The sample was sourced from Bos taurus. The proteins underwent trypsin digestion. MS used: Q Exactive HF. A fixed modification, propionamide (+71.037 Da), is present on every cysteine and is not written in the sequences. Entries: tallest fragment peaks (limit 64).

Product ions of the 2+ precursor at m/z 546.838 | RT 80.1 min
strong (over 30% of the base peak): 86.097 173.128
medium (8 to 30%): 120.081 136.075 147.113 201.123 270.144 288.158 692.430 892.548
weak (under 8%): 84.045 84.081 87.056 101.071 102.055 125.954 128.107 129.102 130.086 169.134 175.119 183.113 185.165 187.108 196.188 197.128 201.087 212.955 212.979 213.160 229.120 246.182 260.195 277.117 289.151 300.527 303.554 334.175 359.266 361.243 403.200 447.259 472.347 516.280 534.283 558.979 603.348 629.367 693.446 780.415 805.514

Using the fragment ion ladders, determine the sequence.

The neutral mass of the precursor (m/z 546.838, 2+) is 1091.661 Da.

Beginning at water plus a proton (19.018), read the y ions from the C-terminus:
y1 147.113: +128.095 = K
y2 246.182: +99.069 = V
y3 359.266: +113.084 = L/I
y4 472.347: +113.081 = L/I
y6 692.430: +220.083 = a gap that may be G + Y (this step gives no order)
y7 805.514: +113.084 = L/I
y8 892.548: +87.034 = S
Mass difference, last y ion to MH+: 200.12 = a gap that may be L/I + S, or T + V (this step gives no order)

b ladder, read from the N-terminal end, beginning with a proton (1.007):
b2 201.123: +200.116 = a gap that may be L/I + S, or T + V (this step gives no order)
b3 288.158: +87.035 = S

Sequence with mass gaps: (200.116 Da)SL(220.083 Da)LLVK. L is written for L/I.

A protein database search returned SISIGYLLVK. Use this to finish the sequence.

200.116 Da is SI, whose residues add up to 200.116.
220.083 Da is GY, whose residues add up to 220.085.
The peptide's calculated mass is 1091.659 Da.

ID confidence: 99%
Marked peaks:
* 173.128 = a2
* 86.097 = immonium L/I
* 201.123 = b2
* 892.548 = y8
* 692.430 = y6
* 147.113 = y1
* 136.075 = immonium Y
* 288.158 = b3
* 270.144 = b3-H2O
* 129.102 = y1-H2O
* 447.259 = internal IGYL
* 334.175 = internal IGY
* 359.266 = y3
* 246.182 = y2
* 84.081 = immonium K-NH3
* 472.347 = y4
* 185.165 = internal LV-CO
* 805.514 = y7
* 130.086 = y1-NH3
* 213.160 = internal LV
* 183.113 = b2-H2O